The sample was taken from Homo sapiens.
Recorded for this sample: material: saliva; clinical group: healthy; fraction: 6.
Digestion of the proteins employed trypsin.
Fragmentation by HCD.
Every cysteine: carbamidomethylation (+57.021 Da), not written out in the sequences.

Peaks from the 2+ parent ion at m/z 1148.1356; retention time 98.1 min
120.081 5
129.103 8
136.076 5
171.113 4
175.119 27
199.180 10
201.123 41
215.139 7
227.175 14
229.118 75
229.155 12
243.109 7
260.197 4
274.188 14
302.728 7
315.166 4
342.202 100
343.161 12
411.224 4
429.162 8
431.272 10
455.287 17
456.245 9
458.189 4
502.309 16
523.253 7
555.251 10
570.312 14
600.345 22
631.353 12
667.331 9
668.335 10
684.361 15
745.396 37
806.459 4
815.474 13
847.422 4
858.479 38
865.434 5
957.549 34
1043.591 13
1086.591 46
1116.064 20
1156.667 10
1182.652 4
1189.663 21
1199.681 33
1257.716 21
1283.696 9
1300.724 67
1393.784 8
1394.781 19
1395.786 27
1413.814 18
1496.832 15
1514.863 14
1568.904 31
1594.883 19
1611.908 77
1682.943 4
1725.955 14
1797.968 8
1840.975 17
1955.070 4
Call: DIILDNPTLTLEVLNEAR[Deamidated]VR
Match probability: 99%
Precursor mass error: +3.7 ppm
Intensity explained: 76%
Source protein: Protein-glutamine gamma-glutamyltransferase E (TGM3, Q08188)
Residues: 589-608
Neutral mass: 2294.257 Da
Order taken from the database: D1-I2
Fragment annotation:
- y1 +R, 175.119
- y2 +V, 274.188
- y3 +R[Deamidated], 431.272
- y4 +A, 502.309
- y5 +E, 631.353
- y6 +N, 745.396
- y7 +L, 858.479
- y8 +V, 957.549
- y9 +E, 1086.591
- y10 +L, 1199.681
- y10²⁺, 600.345
- y11 +T, 1300.724
- y12 +L, 1413.814
- y13 +T, 1514.863
- y14 +P, 1611.908
- y14²⁺, 806.459
- y15 +N, 1725.955
- y16 +D, 1840.975
- b2 +DI, 229.118
- b3 +I, 342.202
- b4 +L, 455.287
- b5 +D, 570.312
- b6 +N, 684.361
- y10-NH3, 1182.652
- y11-NH3, 1283.696
- y12-H2O, 1395.786
- y13-H2O, 1496.832
- y14-NH3, 1594.883
- b6-NH3, 667.331
- b8-NH3, 865.434
- a2, 201.123
- int II-CO, 199.180
- int TL, 215.139
- int II, 227.175
- int LDN, 343.161
- int ILDN, 456.245